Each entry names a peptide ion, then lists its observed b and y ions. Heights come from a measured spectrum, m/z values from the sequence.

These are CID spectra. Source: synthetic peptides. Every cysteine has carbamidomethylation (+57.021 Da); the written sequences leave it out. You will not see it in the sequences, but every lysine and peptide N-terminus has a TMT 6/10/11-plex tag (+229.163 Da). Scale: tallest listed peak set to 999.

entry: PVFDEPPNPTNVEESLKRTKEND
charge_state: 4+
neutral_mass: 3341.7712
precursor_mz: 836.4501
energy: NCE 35
peak_mz: [426.29, 496.27, 516.98, 559.99, 573.36, 603.00, 636.03, 674.04, 688.39, 707.72, 731.44, 734.39, 740.07, 774.96, 778.09, 810.44, 817.43, 836.79, 839.48, 842.79, 870.47, 885.80, 904.00, 914.48, 924.15, 953.54, 973.17, 989.56, 991.54, 1006.19, 1010.56, 1011.53, 1032.57, 1061.08, 1070.59, 1109.61, 1125.58, 1166.63, 1176.63, 1215.16, 1254.68, 1263.68, 1323.68, 1459.25]
I: [110, 10, 70, 90, 100, 20, 30, 60, 529, 30, 20, 160, 989, 220, 80, 240, 889, 20, 30, 589, 10, 120, 130, 70, 30, 90, 60, 20, 20, 30, 200, 150, 50, 170, 20, 999, 250, 210, 120, 539, 20, 120, 10, 10]
label: ["b2", "y6(2+)", "y9(3+)", "y10(3+)", "b3", "y11(3+)", "y12(3+)", "y13(3+)", "b4", "y14(3+)", "y8(2+)", "y4", "y15(3+)", "y9(2+)", "y16(3+)", "y17(3+)", "b5", "b18(3+)", "y10(2+)", "y18(3+)", "b19(3+)", "y19(3+)", "y11(2+)", "b6", "y20(3+)", "y12(2+)", "y21(3+)", "b20(3+)", "y6", "y22(3+)", "y13(2+)", "b7", "b21(3+)", "y14(2+)", "b22(3+)", "y15(2+)", "b8", "y16(2+)", "b17(2+)", "y17(2+)", "b18(2+)", "y18(2+)", "b10", "y21(2+)"]

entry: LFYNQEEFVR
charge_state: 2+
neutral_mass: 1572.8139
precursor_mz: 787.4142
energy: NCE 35
peak_mz: [274.19, 343.25, 404.20, 421.26, 490.32, 550.30, 653.39, 679.34, 767.43, 807.40, 895.49, 921.44, 1024.53, 1084.51, 1153.57, 1231.57, 1300.64, 1399.71]
I: [20, 460, 70, 340, 539, 529, 340, 100, 250, 90, 270, 310, 559, 639, 669, 999, 310, 310]
label: ["y2", "b1", "y6(2+)", "y3", "b2", "y4", "b3", "y5", "b4", "y6", "b5", "y7", "b6", "y8", "b7", "y9", "b8", "b9"]

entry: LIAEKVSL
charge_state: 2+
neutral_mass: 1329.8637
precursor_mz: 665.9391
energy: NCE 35
peak_mz: [343.25, 456.34, 507.34, 527.38, 556.88, 600.39, 656.42, 675.46, 804.50, 875.54, 988.62]
I: [440, 330, 809, 170, 999, 779, 350, 220, 170, 569, 559]
label: ["b1", "b2", "b5(2+)", "b3", "b6(2+)", "b7(2+)", "b4", "y4", "y5", "y6", "y7"]

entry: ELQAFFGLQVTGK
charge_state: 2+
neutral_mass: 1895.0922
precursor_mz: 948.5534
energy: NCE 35
peak_mz: [359.21, 376.28, 433.30, 466.29, 472.30, 534.34, 600.36, 633.41, 671.39, 761.47, 769.45, 818.46, 874.56, 931.58, 965.53, 1022.55, 1078.65, 1135.63, 1225.71, 1263.69, 1296.75, 1362.76, 1424.81, 1463.81, 1520.83, 1537.89]
I: [290, 230, 220, 10, 260, 400, 559, 260, 629, 350, 40, 759, 230, 999, 350, 220, 609, 350, 579, 330, 609, 440, 290, 150, 120, 240]
label: ["b1", "y1", "y2", "y7(2+)", "b2", "y3", "b3", "y4", "b4", "y5", "y12(2+)", "b5", "y6", "y7", "b6", "b7", "y8", "b8", "y9", "b9", "y10", "b10", "y11", "b11", "b12", "y12"]

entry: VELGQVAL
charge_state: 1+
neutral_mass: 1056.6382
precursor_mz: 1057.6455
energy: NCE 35
peak_mz: [329.24, 430.27, 458.28, 571.37, 628.39, 729.41, 756.45, 855.51, 926.55]
I: [40, 30, 210, 170, 160, 20, 939, 999, 789]
label: ["b1", "y4", "b2", "b3", "b4", "y7", "b5", "b6", "b7"]

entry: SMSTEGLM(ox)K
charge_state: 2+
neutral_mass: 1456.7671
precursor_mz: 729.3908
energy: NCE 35
peak_mz: [317.20, 376.28, 448.24, 505.77, 523.31, 535.27, 571.29, 636.40, 693.42, 765.37, 822.46, 923.51, 935.47, 1010.54, 1082.51, 1141.58]
I: [210, 759, 280, 80, 300, 280, 110, 450, 769, 999, 709, 210, 470, 440, 509, 250]
label: ["b1", "y1", "b2", "y7(2+)", "y2", "b3", "y8(2+)", "y3", "y4", "b5", "y5", "y6", "b7", "y7", "b8", "y8"]